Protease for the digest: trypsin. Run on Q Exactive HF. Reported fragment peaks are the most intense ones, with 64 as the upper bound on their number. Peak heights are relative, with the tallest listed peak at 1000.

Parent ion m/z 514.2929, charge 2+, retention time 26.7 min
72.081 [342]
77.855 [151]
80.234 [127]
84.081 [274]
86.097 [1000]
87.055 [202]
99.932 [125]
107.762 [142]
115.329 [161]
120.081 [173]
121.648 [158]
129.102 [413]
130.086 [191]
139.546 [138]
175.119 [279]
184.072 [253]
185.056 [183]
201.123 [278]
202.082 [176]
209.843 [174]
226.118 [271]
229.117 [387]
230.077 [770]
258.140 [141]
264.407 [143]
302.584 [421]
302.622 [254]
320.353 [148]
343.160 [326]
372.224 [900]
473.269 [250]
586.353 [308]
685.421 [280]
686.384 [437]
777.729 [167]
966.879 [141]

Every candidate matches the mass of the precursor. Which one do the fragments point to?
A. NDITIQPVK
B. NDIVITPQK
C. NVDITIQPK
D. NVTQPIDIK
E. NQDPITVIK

B = NDIVITPQK.

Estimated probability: 99%
Labelled peaks: 86.097 (immonium L/I), 372.224 (y_3), 230.077 (b_2), 129.102 (y_1-H2O), 229.117 (int DI), 72.081 (immonium V), 343.160 (b_3), 586.353 (y_5), 685.421 (y_6), 201.123 (int DI-CO), 84.081 (immonium K-NH3), 226.118 (int PQ), 473.269 (y_4), 87.055 (a_1), 130.086 (y_1-NH3), 202.082 (a_2), 258.140 (y_2-NH3)